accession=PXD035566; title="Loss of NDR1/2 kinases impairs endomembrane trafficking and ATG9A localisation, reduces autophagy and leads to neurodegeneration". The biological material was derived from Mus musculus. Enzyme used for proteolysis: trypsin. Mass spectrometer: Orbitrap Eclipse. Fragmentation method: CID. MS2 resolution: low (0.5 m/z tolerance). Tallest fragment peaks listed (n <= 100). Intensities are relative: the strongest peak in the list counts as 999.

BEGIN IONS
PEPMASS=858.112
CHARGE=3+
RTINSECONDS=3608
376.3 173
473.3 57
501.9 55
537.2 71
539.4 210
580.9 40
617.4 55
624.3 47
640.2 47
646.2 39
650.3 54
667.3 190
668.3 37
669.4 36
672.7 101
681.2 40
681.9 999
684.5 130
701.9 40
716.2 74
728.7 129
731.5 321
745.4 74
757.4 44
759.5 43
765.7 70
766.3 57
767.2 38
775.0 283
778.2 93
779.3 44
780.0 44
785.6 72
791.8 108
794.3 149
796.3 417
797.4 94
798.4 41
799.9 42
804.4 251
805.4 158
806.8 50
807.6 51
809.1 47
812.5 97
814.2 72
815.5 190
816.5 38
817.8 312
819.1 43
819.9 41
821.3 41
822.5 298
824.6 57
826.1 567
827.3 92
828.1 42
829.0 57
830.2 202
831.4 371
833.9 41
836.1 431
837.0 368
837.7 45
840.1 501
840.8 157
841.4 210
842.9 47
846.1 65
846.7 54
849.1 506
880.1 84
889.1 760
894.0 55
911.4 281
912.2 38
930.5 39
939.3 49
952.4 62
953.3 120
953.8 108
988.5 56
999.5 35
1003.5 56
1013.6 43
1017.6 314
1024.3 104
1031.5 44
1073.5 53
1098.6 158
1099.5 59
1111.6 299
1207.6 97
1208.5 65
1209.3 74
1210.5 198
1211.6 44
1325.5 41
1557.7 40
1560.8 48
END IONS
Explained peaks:
ion	m/z
b(12)^2+	681.9
b(16)^2+	889.1
y(4)	796.3
b(15)^2+	831.4
b(13)^2+	731.5
b(18)^2+	1017.6
y(7)	1111.6
b(15)-H2O^2+	822.5
b(14)^2+	775.0
y(5)	911.4
y(2)	539.4
b(6)-NH3	841.4
y(8)	1210.5
y(3)	667.3
y(1)	376.3
b(17)^2+	953.3
y(6)	1024.3
b(12)-H2O^2+	672.7
y(4) isotope	797.4
y(4)-H2O	778.2
b(16)-H2O^2+	880.1
b(5)	745.4
y(3)-NH3	650.3
b(9)	1073.5
b(11)^2+	624.3
y(8) isotope	1211.6
y(9)	1325.5
b(10)^2+	580.9
y(5) isotope	912.2
y(3) isotope	668.3
Best match: [+229.1629]-RTGSNISGASSDVSLDEQYK[+229.1629] (firm)
Modified residues: a TMT 6/10/11-plex tag on the N-terminus and a TMT 6/10/11-plex tag on K20 | Formula: C102[13C]8H180N28[15N]2O40 | Matched intensity: 47% | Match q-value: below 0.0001 | Organism: Mus musculus | Observed mass: 2571.314 Da | Stretches of unproven order: R1-N5, I6-A9